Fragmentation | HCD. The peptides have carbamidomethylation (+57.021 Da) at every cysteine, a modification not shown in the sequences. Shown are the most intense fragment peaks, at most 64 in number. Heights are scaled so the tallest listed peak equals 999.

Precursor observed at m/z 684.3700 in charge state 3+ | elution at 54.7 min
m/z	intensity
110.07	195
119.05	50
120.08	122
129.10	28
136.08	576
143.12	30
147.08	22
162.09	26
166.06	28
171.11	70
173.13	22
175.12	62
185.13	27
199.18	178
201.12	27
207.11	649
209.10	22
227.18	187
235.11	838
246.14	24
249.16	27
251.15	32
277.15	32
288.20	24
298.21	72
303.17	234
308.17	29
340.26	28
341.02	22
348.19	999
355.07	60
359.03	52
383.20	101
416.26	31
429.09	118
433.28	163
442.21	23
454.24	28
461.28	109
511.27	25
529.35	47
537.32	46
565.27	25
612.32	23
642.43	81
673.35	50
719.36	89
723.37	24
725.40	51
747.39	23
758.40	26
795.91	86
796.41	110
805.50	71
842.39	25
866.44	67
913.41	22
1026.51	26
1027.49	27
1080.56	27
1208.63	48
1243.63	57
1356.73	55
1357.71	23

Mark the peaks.
348.19 is b3, 235.11 is b2, 207.11 is a2, 136.08 is immonium Y, 110.07 is immonium H, 227.18 is internal LL, 199.18 is internal LL-CO, 433.28 is a4, 120.08 is immonium F, 796.41 is y14++ iso1, 461.28 is b4, 383.20 is y4, 719.36 is y7, 795.91 is y14++, 298.21 is internal ALL, 171.11 is internal VA, 866.44 is y8, 1243.63 is y11, 1356.73 is y12, 725.40 is internal PHLYTL, 251.15 is internal HL, 277.15 is internal LY, 143.12 is internal VA-CO, 308.17 is internal AHV, 454.24 is y5, 185.13 is internal AL, 1080.56 is y10, 249.16 is internal LY-CO, 511.27 is internal PHLY, 565.27 is y6-NH3, 246.14 is y3, 747.39 is y13++, 612.32 is internal PHLYT, 147.08 is y2, 209.10 is internal AH

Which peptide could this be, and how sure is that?
YALLPHLYTLFHQAHVAG - 99%

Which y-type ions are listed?
y2, y3, y4, y5, y7, y8, y10, y11, y12, y13 and y14.